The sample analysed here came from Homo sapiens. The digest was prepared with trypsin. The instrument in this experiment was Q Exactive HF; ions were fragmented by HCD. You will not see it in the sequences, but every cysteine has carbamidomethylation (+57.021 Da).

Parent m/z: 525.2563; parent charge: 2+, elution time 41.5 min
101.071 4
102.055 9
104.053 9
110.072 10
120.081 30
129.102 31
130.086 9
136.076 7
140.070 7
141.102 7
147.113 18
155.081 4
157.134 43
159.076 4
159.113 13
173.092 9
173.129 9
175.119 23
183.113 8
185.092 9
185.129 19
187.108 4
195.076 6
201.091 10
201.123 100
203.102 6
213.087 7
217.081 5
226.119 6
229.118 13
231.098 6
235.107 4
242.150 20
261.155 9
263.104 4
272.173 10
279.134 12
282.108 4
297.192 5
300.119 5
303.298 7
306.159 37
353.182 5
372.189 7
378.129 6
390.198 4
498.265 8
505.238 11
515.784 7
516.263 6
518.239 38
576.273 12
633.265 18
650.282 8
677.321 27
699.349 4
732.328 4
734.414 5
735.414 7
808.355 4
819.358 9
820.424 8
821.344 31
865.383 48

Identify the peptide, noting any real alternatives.
* ALGMTASQDR: firm, 99%

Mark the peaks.
175.12 (y1), 505.24 (y4), 576.27 (y5), 677.32 (y6), 808.36 (y7), 865.38 (y8), 185.13 (b2), 242.15 (b3), 157.13 (a2), 101.07 (immonium Q), 104.05 (immonium M)